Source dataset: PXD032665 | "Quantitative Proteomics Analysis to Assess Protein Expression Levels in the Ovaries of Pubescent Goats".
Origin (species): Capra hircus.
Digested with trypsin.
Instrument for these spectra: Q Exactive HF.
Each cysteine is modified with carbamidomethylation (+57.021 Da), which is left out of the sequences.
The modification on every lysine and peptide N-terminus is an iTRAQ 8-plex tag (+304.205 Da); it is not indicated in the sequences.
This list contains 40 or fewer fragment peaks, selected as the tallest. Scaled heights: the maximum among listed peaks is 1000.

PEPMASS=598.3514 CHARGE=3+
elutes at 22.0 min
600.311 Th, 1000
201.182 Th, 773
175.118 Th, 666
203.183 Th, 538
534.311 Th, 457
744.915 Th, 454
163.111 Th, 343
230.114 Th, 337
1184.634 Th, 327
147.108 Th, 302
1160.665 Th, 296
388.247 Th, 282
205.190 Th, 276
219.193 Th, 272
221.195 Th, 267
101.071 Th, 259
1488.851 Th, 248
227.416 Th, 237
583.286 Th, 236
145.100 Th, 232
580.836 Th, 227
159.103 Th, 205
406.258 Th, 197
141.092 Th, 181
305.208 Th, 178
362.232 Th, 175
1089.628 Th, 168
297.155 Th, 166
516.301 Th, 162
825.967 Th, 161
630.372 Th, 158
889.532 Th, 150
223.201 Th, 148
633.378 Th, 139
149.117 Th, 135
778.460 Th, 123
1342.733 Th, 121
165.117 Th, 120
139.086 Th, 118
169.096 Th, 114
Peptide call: TQVAGKPAQER
Probability: 99%
PTMs: only the fixed ones | Molecular formula: C63[13C]14H133N23[15N]2O23 | Calculated mass: 1792.0417 Da | Mass error: -5.2 ppm | Matched intensity: 38% | Residues the ladder does not order: G5-K6, P7-E10
Ion assignments:
600.311 Th, 1000 <y5>
201.182 Th, 773 <unassigned>
175.118 Th, 666 <y1>
203.183 Th, 538 <unassigned>
534.311 Th, 457 <b2>
744.915 Th, 454 <unassigned>
163.111 Th, 343 <unassigned>
230.114 Th, 337 <unassigned>
1184.634 Th, 327 <unassigned>
147.108 Th, 302 <unassigned>
1160.665 Th, 296 <y8>
388.247 Th, 282 <unassigned>
205.190 Th, 276 <unassigned>
219.193 Th, 272 <unassigned>
221.195 Th, 267 <unassigned>
101.071 Th, 259 <imm. Q>
1488.851 Th, 248 <unassigned>
227.416 Th, 237 <unassigned>
583.286 Th, 236 <y5-NH3>
145.100 Th, 232 <unassigned>
580.836 Th, 227 <y8²⁺>
159.103 Th, 205 <unassigned>
406.258 Th, 197 <b1>
141.092 Th, 181 <unassigned>
305.208 Th, 178 <unassigned>
362.232 Th, 175 <unassigned>
1089.628 Th, 168 <y7>
297.155 Th, 166 <int. PAQ>
516.301 Th, 162 <b2-H2O>
825.967 Th, 161 <unassigned>
630.372 Th, 158 <y9²⁺>
889.532 Th, 150 <unassigned>
223.201 Th, 148 <unassigned>
633.378 Th, 139 <b3>
149.117 Th, 135 <unassigned>
778.460 Th, 123 <unassigned>
1342.733 Th, 121 <unassigned>
165.117 Th, 120 <unassigned>
139.086 Th, 118 <unassigned>
169.096 Th, 114 <unassigned>